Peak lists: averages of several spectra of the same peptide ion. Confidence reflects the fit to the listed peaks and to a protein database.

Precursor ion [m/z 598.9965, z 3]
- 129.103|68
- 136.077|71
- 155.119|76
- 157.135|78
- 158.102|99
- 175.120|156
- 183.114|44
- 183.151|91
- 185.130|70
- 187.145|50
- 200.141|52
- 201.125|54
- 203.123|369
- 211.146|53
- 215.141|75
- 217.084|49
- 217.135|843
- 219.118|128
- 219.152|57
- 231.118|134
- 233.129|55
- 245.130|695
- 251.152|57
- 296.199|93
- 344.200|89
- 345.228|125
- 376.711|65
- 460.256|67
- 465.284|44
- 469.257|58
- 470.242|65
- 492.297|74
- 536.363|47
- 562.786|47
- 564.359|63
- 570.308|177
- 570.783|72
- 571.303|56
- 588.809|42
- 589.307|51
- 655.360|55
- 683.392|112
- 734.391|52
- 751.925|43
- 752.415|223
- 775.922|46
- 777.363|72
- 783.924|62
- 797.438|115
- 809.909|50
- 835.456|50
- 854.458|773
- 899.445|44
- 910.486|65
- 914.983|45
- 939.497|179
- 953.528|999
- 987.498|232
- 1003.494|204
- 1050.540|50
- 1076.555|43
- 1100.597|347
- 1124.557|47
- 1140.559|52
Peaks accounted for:
175.120: y1
345.228: y3
492.297: y4
655.360: y5
752.415: y6
376.711: y6(2+)
910.486: y8
185.130: b2
835.456: y7-18
1050.540: y10-18
157.135: a2
136.077: immonium Y
ID: LATLASGLSAGTPYFVAR
How sure: 90%
Mods: none
Formula: C82H131N21O24
Monoisotopic mass: 1793.9676 Da
Cleavages seen: 7 of 17
From protein: Ferredoxin-type protein NapG (napG, P0AAL3)
Protein positions: 78-95
Order not shown by the fragments: L1-A2, T3-A10, G11-T12, V16-A17

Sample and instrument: Derived from Escherichia coli. Ion dissociation was performed by HCD.